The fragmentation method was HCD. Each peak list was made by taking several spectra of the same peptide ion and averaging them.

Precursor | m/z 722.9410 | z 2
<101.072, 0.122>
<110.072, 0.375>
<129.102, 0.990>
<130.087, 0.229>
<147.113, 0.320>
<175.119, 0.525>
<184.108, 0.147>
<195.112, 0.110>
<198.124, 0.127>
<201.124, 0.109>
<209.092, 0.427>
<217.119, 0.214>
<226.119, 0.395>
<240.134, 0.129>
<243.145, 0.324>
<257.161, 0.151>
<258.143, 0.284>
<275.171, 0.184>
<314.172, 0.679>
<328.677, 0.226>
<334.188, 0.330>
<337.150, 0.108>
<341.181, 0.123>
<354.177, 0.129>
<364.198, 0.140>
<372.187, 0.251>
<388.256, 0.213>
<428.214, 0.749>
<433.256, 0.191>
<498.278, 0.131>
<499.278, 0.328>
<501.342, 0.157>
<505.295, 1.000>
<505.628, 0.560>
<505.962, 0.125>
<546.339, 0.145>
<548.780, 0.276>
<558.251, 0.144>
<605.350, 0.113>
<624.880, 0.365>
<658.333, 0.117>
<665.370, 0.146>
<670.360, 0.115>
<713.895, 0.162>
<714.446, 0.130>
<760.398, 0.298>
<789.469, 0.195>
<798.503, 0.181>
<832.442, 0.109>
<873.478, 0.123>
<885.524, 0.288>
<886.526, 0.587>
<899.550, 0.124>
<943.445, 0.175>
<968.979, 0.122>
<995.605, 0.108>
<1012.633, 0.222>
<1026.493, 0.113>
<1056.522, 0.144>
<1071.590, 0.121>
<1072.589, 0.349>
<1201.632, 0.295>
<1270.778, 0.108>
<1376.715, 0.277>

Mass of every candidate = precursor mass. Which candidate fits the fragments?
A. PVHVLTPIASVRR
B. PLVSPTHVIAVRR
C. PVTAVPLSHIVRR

A: PVHVLTPIASVRR.

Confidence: 0.99
Fragment ions: y1 (175.119), y7 (798.503), y8 (899.550), y9 (1012.633), y11(2+) (624.880), b3 (334.188), b4 (433.256), b5 (546.339), b12 (1270.778), y9-NH3 (995.605), H immonium (110.072)